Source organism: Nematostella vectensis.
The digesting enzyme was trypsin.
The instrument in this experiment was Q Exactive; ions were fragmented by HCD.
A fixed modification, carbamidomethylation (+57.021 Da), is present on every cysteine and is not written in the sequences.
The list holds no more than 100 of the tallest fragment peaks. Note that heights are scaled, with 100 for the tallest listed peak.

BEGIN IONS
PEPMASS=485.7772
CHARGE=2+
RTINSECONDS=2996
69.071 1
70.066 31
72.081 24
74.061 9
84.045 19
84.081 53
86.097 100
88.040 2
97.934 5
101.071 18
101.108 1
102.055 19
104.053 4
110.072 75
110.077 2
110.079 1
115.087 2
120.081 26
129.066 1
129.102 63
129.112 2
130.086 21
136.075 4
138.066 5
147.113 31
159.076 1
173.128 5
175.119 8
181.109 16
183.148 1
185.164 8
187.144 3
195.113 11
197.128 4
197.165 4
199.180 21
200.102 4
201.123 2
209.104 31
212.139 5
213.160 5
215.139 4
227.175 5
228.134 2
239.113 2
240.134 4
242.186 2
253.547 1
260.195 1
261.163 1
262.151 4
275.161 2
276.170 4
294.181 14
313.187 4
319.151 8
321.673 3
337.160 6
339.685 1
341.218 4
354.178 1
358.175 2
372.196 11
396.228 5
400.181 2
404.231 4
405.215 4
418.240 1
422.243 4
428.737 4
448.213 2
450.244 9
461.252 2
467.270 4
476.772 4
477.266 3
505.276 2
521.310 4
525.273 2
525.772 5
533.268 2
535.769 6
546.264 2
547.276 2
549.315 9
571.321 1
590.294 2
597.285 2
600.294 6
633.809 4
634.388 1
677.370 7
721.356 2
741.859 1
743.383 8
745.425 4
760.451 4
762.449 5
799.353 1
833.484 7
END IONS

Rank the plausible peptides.
1) HAQLVQFK [99%]

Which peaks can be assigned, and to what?
72.08: imm. V, 84.05: imm. Q-NH3, 84.08: imm. K-NH3, 86.10: imm. L/I, 101.07: imm. Q, 101.11: imm. K, 110.07: imm. H, 120.08: imm. F, 129.10: y1-H2O, 130.09: y1-NH3, 147.11: y1, 181.11: a2, 185.16: int(LV-CO), 200.10: int(AQ), 209.10: b2, 213.16: int(LV), 228.13: int(VQ), 261.16: y4²⁺, 275.16: b5²⁺, 276.17: y2-H2O, 294.18: y2, 313.19: int(AQL), 319.15: b3-H2O, 337.16: b3, 341.22: int(QLV), 404.23: y3-H2O, 405.22: y3-NH3, 422.24: y3, 450.24: b4, 476.77: precursor-H2O²⁺, 477.27: precursor-NH3²⁺, 521.31: y4, 549.32: b5, 634.39: y5, 677.37: b6, 745.43: y6-NH3, 762.45: y6, 833.48: y7

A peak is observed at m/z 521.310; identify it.
m/z 521.310 is assigned as y4, that is, the last 4 residues (VQFK), charge 1+.

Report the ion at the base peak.
Identity of m/z 86.097: imm. L/I - the immonium ion of leucine or isoleucine.

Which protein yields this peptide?
Methylcrotonoyl-CoA carboxylase subunit alpha, mitochondrial (NEMVEDRAFT_v1g162924, A7RUP0), residues 693 to 700 (other genes whose proteins hold it: 1).